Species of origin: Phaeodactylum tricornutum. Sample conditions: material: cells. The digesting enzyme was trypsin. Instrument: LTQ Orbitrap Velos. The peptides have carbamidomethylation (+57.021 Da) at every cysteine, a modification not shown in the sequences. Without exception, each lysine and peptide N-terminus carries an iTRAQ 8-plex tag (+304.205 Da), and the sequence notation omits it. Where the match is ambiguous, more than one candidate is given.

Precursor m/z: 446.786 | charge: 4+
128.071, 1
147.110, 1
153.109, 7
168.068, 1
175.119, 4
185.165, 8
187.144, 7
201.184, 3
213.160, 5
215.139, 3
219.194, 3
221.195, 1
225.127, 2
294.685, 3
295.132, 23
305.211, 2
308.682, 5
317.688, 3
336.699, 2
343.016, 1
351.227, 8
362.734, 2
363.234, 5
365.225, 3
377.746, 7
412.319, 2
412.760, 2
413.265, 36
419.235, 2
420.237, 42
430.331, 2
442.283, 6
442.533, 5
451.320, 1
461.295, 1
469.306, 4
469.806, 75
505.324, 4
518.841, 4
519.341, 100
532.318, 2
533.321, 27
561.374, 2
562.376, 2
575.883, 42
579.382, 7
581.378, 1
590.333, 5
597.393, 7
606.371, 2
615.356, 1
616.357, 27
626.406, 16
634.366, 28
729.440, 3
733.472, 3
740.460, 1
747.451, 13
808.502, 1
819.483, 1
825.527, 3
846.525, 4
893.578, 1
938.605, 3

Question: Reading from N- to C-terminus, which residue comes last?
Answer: That is arginine (R).

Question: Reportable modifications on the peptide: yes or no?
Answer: Modifications to report: none.

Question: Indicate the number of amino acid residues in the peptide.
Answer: The peptide is 10 residues long.

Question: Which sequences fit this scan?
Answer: DLTIVLAFKR, 99%

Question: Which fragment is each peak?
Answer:
y1	175.119
internal IV-CO	185.165
internal LT-CO	187.144
internal IV	213.160
internal LT	215.139
whole tag	305.211
y3(2+)	377.746
y4(2+)	413.265
b1	420.237
prec-H2O(4+)	442.283
prec-NH3(4+)	442.533
y5-NH3(2+)	461.295
y5(2+)	469.806
a2	505.324
y6(2+)	519.341
b2	533.321
y7(2+)	575.883
a3	606.371
b3-H2O	616.357
y8(2+)	626.406
b3	634.366
b4-H2O	729.440
b4	747.451
y4-NH3	808.502
y4	825.527
b5	846.525
y5	938.605

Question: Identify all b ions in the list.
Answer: b1, b2, b3, b4 and b5.

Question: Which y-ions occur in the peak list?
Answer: y1, y3, y4, y5, y6, y7 and y8.

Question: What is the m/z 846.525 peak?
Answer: mz=846.525; ion=b5; description=the first 5 residues (DLTIV), charge 1+